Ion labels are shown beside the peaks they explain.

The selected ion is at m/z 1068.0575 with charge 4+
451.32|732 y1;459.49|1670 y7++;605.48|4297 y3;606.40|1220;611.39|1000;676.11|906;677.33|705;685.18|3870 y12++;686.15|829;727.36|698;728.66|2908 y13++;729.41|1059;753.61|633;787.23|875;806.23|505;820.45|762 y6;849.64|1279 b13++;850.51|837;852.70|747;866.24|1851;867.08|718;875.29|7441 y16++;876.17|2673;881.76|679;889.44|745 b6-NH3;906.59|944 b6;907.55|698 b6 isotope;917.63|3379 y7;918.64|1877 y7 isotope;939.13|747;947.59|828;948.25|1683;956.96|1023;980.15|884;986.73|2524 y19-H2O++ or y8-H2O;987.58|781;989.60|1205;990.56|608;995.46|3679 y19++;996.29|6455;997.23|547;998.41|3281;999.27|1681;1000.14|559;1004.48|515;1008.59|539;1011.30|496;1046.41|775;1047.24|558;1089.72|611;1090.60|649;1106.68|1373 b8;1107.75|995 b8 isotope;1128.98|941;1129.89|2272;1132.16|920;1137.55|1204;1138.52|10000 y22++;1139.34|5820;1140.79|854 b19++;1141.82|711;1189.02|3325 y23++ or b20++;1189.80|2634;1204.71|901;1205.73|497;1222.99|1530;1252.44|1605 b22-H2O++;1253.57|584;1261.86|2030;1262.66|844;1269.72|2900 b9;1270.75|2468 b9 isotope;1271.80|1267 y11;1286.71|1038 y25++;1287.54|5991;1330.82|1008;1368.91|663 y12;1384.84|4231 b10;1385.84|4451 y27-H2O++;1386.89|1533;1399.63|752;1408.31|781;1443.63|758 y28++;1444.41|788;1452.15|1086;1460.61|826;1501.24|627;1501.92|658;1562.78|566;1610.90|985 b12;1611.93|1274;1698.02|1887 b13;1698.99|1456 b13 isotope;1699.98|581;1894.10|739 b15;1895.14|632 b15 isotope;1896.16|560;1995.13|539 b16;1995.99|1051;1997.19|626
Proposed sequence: [TMTpro]-AMVADNSLYDPESPVTPSTPGSPPVSPGPLSPGGTPGK[TMTpro] 99%
Modifications: a TMTpro tag on the N-terminus and a TMTpro tag on K38 | Chemical formula: C176[13C]14H300N42[15N]4O62S | Monoisotopic mass: 4268.1808 Da | Precursor error: +4.7 ppm | Matched intensity: 50% | Bonds covered: 17 of 37 | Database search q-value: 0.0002 | Protein match: RELT-like protein 1 (RELL1, Q8IUW5)

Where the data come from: The biological material was derived from Homo sapiens. Experimental condition: strain: Ramos; material: cells. The digestion used trypsin. Fragment ions were generated by CID. Low-resolution MS/MS; allow 0.5 m/z on fragment masses.